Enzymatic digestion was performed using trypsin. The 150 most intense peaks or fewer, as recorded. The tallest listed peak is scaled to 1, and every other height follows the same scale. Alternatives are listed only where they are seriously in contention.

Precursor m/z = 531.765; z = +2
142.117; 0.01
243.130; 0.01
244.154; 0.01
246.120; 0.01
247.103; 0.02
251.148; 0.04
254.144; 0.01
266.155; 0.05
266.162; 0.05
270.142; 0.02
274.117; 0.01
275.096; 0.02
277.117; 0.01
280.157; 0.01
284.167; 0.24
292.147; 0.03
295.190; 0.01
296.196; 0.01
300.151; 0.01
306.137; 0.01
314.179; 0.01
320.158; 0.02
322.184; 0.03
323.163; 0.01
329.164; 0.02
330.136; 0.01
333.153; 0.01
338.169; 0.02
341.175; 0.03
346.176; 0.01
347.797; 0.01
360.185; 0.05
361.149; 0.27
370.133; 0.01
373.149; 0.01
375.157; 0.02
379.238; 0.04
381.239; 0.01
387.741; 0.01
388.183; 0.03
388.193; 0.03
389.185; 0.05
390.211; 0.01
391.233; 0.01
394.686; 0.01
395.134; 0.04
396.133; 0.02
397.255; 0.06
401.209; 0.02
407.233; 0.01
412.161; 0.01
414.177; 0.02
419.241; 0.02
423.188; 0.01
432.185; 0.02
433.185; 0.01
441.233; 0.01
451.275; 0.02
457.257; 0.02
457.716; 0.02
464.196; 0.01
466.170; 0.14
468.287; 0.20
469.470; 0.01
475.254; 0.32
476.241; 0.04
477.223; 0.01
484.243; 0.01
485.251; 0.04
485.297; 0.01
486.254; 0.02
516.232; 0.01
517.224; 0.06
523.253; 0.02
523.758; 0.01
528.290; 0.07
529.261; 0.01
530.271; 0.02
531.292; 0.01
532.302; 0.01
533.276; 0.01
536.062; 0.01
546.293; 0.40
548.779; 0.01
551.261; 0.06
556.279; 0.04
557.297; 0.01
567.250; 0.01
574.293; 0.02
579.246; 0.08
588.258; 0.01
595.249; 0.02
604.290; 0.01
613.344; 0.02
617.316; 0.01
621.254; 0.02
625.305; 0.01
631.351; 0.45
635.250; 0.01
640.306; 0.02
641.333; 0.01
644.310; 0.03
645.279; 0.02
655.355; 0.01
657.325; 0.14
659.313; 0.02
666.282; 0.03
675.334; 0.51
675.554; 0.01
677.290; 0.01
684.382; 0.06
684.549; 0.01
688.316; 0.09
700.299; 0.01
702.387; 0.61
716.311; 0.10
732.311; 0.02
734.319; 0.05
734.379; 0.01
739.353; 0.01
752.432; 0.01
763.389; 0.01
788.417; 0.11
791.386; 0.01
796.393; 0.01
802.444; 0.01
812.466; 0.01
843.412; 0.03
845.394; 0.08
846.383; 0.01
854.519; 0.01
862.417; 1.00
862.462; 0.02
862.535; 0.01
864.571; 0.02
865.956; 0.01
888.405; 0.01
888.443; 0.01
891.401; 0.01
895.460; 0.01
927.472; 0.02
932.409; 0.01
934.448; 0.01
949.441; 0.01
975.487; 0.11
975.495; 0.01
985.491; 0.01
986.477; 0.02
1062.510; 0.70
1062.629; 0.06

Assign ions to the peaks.
* 251.15 = int. IH
* 274.12 = int. LC(cam)
* 284.17 = y2+
* 322.18 = int. AIH
* 333.15 = a3+
* 361.15 = b3+
* 379.24 = y3-H2O+
* 395.13 = int. C(cam)AY
* 397.26 = y3+
* 414.18 = b4-H2O+
* 432.19 = b4+
* 466.17 = int. C(cam)AYA
* 468.29 = y4+
* 523.25 = prec-NH3++
* 523.76 = prec-NH3++ 13C
* 567.25 = a5+
* 595.25 = b5+
* 631.35 = y5+
* 666.28 = b6+
* 702.39 = y6+
* 845.39 = y7-NH3+
* 862.42 = y7+
* 975.50 = y8+

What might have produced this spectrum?
SLC(cam)AYAIHK
Posterior probability: 99%

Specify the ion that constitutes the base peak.
The ion y7+ accounts for m/z 862.417: the last 7 residues (CAYAIHK), charge 1+.

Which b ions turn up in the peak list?
b3, b4, b5 and b6.

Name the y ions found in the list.
y2, y3, y4, y5, y6, y7 and y8.